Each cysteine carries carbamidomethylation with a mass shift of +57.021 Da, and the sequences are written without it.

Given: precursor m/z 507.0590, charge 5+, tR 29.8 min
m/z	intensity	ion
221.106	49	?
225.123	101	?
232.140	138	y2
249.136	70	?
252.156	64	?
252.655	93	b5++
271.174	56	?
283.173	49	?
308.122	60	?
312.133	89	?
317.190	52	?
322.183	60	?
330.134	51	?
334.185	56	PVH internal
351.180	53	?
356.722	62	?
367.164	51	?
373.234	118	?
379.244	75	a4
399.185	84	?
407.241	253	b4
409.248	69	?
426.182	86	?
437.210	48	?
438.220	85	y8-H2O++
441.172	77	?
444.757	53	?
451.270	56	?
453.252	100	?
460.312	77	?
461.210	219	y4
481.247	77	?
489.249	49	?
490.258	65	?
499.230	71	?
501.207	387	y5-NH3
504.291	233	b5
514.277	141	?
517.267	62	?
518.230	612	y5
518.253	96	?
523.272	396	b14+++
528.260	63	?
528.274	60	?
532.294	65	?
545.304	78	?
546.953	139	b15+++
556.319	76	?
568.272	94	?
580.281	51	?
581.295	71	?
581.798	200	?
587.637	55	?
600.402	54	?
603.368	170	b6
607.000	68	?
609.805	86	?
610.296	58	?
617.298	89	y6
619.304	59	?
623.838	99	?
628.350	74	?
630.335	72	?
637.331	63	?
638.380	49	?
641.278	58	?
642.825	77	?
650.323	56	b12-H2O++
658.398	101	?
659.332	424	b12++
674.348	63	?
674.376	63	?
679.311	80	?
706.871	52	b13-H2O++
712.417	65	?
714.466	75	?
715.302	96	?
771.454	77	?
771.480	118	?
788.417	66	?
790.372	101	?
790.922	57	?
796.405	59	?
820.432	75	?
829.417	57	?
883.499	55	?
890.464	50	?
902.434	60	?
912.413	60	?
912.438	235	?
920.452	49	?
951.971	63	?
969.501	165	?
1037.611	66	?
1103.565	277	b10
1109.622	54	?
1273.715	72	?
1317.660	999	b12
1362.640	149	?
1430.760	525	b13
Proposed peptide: VGHIPVHFTDVDLHAYIVGNDGR - near certain, 99%
Mods: none
Chemical formula: C114H171N33O33
Calculated monoisotopic mass: 2530.2717 Da
Share of listed intensity explained: 47%
Cleavages seen: 12 of 22
Measured neutral mass: 2530.259 Da
Order not shown by the fragments: V1-I4, H7-D10, V11-D12, Y16-I17, N20-D21, G22-R23

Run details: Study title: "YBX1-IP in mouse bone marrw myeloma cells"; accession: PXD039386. The sample is from Mus musculus. The proteins were cleaved with trypsin. Measured on Q Exactive HF (CID).